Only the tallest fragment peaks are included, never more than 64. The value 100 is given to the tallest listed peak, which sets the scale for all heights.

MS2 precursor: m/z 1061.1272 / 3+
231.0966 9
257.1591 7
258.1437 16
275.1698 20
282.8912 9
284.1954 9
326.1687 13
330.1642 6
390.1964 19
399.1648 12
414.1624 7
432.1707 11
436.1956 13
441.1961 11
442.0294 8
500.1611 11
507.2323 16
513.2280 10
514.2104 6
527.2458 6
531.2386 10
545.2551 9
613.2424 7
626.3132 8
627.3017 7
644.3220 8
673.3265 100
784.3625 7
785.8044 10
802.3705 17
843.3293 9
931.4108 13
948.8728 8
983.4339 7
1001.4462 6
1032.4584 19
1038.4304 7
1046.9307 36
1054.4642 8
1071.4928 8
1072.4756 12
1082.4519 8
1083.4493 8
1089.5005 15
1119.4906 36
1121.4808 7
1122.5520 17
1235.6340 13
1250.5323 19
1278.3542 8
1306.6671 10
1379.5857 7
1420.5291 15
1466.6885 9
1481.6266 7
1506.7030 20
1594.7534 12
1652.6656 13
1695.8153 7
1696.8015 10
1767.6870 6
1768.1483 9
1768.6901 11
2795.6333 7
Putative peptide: ISNTEVSESAAPVEN(deam)GDTEMSTEEPWDQK
ID confidence: firm, 98%
Other candidates: nothing close
Formula: C131H201N33O57S; Monoisotopic mass: 3180.3565 Da; Precursor error: +1.0 ppm; Explained intensity: 62%; Bond coverage: 15 of 28; Protein: G1 to S phase transition 1, like (gspt1l, A0A671V5N6); Taxon: Sparus aurata
Explained peaks: int. TE at 231.10, y2-18 at 257.16, y2-17 at 258.14, y2 at 275.17, int. PVE at 326.17, int. TEV at 330.16, y3 at 390.20, int. PWD at 399.16, int. SNTE at 432.17, int. PVEN(deam) at 441.20, b5-18 at 527.25, b5 at 545.26, int. PVEN(deam)GD at 613.24, b6-18 at 626.31, b6-17 at 627.30, b6 at 644.32, y5 at 673.33, y6-18 at 784.36, y6 at 802.37, y7 at 931.41, y16^2 at 948.87, b10-17 at 1001.45, y8 at 1032.46, y18^2 at 1046.93, b11-18 at 1071.49, b11-17 at 1072.48, y19^2 at 1082.45, b11 at 1089.50, y9 at 1119.49, y10 at 1250.53, y14 at 1652.67, y15 at 1767.69, y15 M+1 at 1768.69

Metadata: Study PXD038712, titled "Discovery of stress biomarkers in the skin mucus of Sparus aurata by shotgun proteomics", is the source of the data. The specimen is from Sparus aurata. Conditions of this sample: material: skin mucus; treatment: hypoxia. Proteins were subjected to digestion with trypsin. Note that the instrument was Q Exactive.